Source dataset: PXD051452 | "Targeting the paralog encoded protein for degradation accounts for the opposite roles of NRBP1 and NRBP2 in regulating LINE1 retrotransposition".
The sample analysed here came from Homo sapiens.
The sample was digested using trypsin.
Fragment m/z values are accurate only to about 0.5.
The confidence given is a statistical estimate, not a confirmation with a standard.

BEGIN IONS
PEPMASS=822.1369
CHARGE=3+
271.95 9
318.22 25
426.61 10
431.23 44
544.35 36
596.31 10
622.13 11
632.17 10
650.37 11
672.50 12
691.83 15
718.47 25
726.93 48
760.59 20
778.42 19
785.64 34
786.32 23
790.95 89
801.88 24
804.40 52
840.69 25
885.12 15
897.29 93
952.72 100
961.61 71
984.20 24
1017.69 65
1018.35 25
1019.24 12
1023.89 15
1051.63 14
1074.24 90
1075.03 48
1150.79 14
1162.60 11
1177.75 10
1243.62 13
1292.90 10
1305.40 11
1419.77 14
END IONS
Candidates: {"(+26)-YQLLQLVEPFGVISNHLILNK": 0.40}
What each peak is:
318.22 b2+
426.61 y7++
431.23 b3+
544.35 b4+
672.50 b5+
785.64 b6+
790.95 y14++
840.69 y15++
897.29 y16++
1017.69 y18++
1051.63 y9+
1074.24 y19++
1150.79 y10+